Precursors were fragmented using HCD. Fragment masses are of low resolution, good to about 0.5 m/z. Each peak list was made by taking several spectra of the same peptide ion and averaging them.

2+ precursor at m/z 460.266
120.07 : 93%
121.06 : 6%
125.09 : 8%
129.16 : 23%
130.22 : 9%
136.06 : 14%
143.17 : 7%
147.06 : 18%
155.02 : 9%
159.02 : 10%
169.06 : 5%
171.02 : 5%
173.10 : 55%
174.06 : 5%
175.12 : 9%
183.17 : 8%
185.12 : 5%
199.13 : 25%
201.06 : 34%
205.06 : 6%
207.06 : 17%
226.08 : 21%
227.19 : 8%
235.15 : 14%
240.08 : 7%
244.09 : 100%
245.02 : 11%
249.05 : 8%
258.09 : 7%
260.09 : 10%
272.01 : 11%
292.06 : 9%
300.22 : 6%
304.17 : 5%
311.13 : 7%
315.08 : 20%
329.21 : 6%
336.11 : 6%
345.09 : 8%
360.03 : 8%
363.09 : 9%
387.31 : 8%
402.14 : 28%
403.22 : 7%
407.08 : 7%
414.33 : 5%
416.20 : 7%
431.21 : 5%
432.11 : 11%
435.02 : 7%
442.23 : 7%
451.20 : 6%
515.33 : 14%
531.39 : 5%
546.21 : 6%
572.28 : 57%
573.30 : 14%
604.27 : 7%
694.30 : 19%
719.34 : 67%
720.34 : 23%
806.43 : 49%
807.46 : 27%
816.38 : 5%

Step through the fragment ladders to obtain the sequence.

With m/z 460.266 and charge 2+, the precursor has a neutral mass of 918.517 Da.

From a start of water plus a proton (19.018), the y ions read from the C-terminal end:
y1 147.06: +128.04 = K/Q
y2 244.09: +97.03 = P
y3 315.08: +70.99 = A
y4 402.14: +87.06 = S
y5 515.33: +113.19 = L/I
y6 572.28: +56.95 = G
y7 719.34: +147.06 = F
y8 806.43: +87.09 = S
From the last y ion up to MH+: 113.09 = L/I

It matches LSFGISAPK, which is 918.517 Da by calculation. The steps do not tell L from I or K from Q, so the letters chosen there are not shown by the ladders.

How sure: very high
Matched peaks:
244.09 y(2)
120.07 Imm-F
719.34 y(7)
572.28 y(6)
173.10 a(2)
806.43 y(8)
201.06 b(2)
402.14 y(4)
807.46 y(8) isotope
720.34 y(7) isotope
226.08 y(2)-H2O
315.08 y(3)
147.06 y(1)
573.30 y(6) isotope
515.33 y(5)
183.17 b(2)-H2O
258.09 y(5) 2+
403.22 y(4) isotope
451.20 p-H2O 2+